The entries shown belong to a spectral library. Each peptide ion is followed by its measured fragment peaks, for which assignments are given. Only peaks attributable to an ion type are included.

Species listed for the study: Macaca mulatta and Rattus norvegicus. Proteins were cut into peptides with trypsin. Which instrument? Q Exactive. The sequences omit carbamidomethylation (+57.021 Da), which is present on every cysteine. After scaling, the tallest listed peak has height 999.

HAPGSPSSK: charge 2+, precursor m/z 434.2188
m/z 70.066: 304 "imm. P"
m/z 84.081: 377 "imm. K-17"
m/z 110.071: 524 "imm. H"
m/z 129.102: 540 "y1-18"
m/z 130.086: 211 "y1-17"
m/z 147.112: 426 "y1"
m/z 181.108: 619 "a2"
m/z 209.103: 999 "b2"
m/z 216.133: 93 "y2-18"
m/z 234.144: 432 "y2"
m/z 418.229: 160 "y4"
m/z 659.333: 632 "y7"
m/z 730.375: 87 "y8"
Posterior probability: 0.99

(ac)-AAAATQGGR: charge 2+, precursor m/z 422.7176
m/z 74.061: 194 "imm. T"
m/z 84.045: 638 "imm. Q-17"
m/z 101.071: 308 "imm. Q"
m/z 157.096: 230 "a2"
m/z 175.119: 404 "y1"
m/z 185.092: 999 "b2"
m/z 256.128: 354 "b3"
m/z 518.266: 437 "y5"
m/z 589.303: 451 "y6"
m/z 660.339: 195 "y7"
Posterior probability: 0.99